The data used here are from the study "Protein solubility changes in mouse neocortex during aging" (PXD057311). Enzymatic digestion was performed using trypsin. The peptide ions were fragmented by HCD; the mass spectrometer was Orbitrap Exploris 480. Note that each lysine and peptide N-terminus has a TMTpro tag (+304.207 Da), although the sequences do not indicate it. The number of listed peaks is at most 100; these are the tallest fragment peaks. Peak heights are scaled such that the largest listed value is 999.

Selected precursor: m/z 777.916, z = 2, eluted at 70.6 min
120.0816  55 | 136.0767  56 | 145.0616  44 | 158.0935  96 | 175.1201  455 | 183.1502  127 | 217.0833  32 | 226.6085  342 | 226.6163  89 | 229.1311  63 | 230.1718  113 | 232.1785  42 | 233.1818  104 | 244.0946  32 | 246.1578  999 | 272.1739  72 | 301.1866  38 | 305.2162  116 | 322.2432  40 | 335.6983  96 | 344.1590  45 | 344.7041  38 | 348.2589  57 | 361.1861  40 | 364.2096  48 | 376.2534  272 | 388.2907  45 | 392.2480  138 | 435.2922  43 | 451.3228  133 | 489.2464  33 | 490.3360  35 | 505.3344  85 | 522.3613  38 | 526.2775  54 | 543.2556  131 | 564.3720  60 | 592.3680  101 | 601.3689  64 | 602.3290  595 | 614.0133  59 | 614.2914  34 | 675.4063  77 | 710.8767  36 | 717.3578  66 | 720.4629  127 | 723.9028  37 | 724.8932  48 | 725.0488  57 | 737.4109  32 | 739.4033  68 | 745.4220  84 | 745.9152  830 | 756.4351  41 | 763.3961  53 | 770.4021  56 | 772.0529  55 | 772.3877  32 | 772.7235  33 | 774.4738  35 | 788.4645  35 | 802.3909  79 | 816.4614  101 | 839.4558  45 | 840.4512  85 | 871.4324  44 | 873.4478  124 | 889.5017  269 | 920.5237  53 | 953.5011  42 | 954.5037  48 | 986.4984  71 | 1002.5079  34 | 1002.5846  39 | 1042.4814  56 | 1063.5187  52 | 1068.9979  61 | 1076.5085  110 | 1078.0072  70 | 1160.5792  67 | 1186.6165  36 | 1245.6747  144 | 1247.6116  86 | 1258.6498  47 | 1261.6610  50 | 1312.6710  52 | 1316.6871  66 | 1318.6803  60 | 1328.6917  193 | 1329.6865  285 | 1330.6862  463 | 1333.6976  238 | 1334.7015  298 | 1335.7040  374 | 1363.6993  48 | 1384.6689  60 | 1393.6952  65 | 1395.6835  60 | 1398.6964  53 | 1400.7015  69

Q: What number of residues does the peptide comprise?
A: 11 residues.

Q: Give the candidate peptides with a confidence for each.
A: SLSM[Oxidation]VDLQDAR
Probability correct: 99%

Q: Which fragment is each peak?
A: {"175.12": "y1", "246.16": "y2", "361.19": "y3", "489.25": "y4", "602.33": "y5", "717.36": "y6", "392.25": "b1", "505.33": "b2", "592.37": "b3", "739.40": "b4", "953.50": "b6", "158.09": "y1-NH3", "229.13": "y2-NH3", "344.16": "y3-NH3", "986.50": "y9-CH4SO", "675.41": "b4-CH4SO", "774.47": "b5-CH4SO", "889.50": "b6-CH4SO", "1002.58": "b7-CH4SO", "1245.67": "b9-CH4SO", "564.37": "a3", "745.92": "precursor-CH4SO++", "305.22": "cleaved tag", "954.50": "b6 13C"}